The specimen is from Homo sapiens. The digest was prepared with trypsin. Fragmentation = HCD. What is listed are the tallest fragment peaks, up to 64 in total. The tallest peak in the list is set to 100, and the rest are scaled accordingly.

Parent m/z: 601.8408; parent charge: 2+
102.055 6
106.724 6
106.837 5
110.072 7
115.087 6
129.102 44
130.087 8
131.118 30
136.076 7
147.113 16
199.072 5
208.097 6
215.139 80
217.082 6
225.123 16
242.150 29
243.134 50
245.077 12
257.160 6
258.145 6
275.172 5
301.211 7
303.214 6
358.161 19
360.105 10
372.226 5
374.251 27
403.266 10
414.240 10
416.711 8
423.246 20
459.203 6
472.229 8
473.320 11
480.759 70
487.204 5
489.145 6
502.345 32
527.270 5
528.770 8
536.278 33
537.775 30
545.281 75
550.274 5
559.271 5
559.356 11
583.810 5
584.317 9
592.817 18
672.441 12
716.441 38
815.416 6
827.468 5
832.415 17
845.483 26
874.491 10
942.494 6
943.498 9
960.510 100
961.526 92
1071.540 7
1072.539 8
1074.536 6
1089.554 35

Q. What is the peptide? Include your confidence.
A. LQSSDLGVKQK [almost certain]

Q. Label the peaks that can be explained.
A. {"y9": 961.526, "y1-H2O": 129.102, "b2": 242.150, "b2-NH3": 225.123, "y1": 147.113, "y6": 672.441, "y5": 559.356, "y8": 874.491, "y3": 403.266, "y1-NH3": 130.087, "y2-NH3": 258.145, "y2-H2O": 257.160, "y2": 275.172}

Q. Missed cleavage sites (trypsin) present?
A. Yes, 1; the enzyme did not cut after K9.

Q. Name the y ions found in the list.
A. y1, y2, y3, y5, y6, y8 and y9.